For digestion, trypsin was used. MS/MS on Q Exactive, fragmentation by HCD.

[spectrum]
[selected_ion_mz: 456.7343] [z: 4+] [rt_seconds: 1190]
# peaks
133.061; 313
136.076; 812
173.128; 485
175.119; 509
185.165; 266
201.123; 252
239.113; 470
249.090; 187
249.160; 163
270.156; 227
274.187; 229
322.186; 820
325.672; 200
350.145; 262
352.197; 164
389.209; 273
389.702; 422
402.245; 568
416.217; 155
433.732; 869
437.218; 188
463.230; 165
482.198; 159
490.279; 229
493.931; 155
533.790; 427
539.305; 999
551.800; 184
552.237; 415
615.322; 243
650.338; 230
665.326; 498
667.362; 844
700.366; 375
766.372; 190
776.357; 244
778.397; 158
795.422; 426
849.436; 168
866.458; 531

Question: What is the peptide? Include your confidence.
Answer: DQTHLYSLAQQHQVR
Confidence: 99%

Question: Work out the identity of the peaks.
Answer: 136.076 [imm. Y] | 173.128 [SL-CO internal] | 175.119 [y1] | 201.123 [SL internal] | 239.113 [TH internal] | 270.156 [y4^2+] | 274.187 [y2] | 325.672 [y5-NH3^2+] | 352.197 [THL internal] | 389.702 [y6-NH3^2+] | 402.245 [y3] | 433.732 [y7^2+] | 482.198 [b4] | 490.279 [y8^2+] | 493.931 [y12^3+] | 533.790 [y9^2+] | 539.305 [y4] | 615.322 [y10^2+] | 650.338 [y5-NH3] | 667.362 [y5] | 778.397 [y6-NH3] | 795.422 [y6] | 849.436 [y7-NH3] | 866.458 [y7]